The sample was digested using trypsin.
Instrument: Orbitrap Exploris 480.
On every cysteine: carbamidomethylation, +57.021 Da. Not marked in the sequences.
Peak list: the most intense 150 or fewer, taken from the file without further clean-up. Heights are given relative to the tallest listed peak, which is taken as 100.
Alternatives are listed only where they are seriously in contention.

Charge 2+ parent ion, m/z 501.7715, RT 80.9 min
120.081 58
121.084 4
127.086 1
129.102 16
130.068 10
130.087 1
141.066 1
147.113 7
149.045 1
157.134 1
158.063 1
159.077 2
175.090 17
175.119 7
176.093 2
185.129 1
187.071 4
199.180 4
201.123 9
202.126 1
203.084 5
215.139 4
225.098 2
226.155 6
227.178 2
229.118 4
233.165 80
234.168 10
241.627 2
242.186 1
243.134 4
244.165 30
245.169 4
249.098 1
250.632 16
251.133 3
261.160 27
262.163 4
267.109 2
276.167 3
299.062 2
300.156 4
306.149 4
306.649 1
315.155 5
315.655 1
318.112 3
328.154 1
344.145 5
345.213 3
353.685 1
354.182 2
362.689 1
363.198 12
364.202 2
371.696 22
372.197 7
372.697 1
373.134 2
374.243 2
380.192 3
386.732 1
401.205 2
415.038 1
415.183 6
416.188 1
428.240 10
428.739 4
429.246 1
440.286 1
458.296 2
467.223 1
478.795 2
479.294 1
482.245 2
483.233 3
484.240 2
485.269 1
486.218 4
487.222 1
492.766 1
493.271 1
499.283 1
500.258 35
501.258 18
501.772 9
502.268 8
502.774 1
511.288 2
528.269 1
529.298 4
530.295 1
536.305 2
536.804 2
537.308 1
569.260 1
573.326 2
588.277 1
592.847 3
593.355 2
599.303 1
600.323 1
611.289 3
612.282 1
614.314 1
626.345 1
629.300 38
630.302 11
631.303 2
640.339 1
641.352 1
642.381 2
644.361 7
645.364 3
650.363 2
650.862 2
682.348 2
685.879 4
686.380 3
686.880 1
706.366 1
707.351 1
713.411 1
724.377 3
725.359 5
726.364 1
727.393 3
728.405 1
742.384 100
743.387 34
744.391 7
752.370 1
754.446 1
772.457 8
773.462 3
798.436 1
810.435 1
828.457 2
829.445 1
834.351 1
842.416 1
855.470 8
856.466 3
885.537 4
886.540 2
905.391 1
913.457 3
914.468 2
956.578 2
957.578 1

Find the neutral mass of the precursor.
(m/z − 1.00728) × 2 = 1001.528 Da.

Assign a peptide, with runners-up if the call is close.
SHKEFLNK
Confidence: probable

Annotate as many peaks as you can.
742.384: b6 | 120.081: imm F | 629.300: b5 | 743.387: b6 iso1 | 261.160: y2 | 371.696: b6(2+) | 129.102: y1-H2O | 630.302: b5 iso1 | 501.772: prec(2+) | 372.197: b6(2+) iso1 | 147.113: y1 | 744.391: b6 iso2 | 725.359: b6-NH3 | 315.155: b5(2+) | 262.163: y2 iso1 | 306.149: b5-H2O(2+) | 121.084: imm F iso1 | 611.289: b5-H2O | 724.377: b6-H2O | 374.243: y3 | 650.363: y5 | 225.098: b2 | 482.245: b4 | 631.303: b5 iso2 | 726.364: b6-NH3 iso1 | 130.087: y1-NH3 | 612.282: b5-NH3 | 306.649: b5-H2O(2+) iso1 | 372.697: b6(2+) iso2 | 315.655: b5(2+) iso1 | 362.689: b6-H2O(2+) | 492.766: prec-H2O(2+) | 493.271: prec-H2O(2+) iso1

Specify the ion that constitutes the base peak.
Ion b6 is the peak at m/z 742.384: the first 6 residues (SHKEFL), charge 1+.

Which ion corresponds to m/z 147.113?
The ion y1 gives the peak at m/z 147.113; it corresponds to the last residue (K), charge 1+.